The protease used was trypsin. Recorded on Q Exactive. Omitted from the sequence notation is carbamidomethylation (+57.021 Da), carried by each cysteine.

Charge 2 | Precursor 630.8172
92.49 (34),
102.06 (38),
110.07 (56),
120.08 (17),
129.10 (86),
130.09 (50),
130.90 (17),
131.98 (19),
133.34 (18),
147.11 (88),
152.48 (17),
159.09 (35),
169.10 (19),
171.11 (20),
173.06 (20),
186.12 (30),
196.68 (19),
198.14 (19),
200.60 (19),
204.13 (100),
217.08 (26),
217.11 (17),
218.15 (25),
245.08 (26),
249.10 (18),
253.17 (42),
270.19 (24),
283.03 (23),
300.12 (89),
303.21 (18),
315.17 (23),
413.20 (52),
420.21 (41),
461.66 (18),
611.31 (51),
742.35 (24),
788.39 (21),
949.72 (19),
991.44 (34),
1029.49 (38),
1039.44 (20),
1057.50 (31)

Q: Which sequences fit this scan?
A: LRPEDMVSEGK
Assignment confidence: firm

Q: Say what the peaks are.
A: 204.13 = y2 | 147.11 = y1 | 129.10 = y1-H2O | 611.31 = b5 | 130.09 = y1-NH3 | 253.17 = b2-NH3 | 420.21 = y4 | 102.06 = Imm-E | 1029.49 = a9 | 991.44 = y9 | 1057.50 = b9 | 186.12 = y2-H2O | 742.35 = b6 | 270.19 = b2 | 315.17 = y3-H2O

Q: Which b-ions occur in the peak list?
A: b2, b5, b6 and b9.

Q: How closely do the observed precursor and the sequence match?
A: m/z calculated: 630.8163. Resulting error: +1.5 ppm.

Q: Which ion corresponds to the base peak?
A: At m/z 204.13: y2, corresponding to the last 2 residues (GK), charge 1+.

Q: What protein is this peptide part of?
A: Calpastatin (cast, A0A671UB59), residues 406 to 416.